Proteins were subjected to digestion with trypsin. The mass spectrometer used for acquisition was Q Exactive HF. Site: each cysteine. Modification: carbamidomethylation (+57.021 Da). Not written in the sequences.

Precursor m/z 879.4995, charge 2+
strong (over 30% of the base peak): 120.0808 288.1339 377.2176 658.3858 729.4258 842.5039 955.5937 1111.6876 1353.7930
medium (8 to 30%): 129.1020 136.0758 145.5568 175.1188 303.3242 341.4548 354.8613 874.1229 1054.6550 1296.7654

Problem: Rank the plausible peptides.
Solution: FTGVGGQGVLLAGEILAR (99%)

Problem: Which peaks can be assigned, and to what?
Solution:
120.0808,F immonium
175.1188,y1
288.1339,b3-18
658.3858,y6
729.4258,y7
842.5039,y8
955.5937,y9
1054.6550,y10
1111.6876,y11
1296.7654,y13
1353.7930,y14

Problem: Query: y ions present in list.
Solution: y1, y6, y7, y8, y9, y10, y11, y13 and y14.

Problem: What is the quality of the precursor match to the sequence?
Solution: The calculated value is m/z 879.4991, and the resulting error is +0.5 ppm.

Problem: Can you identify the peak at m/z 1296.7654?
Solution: It is y13 at m/z 1296.7654: the last 13 residues (GQGVLLAGEILAR), charge 1+.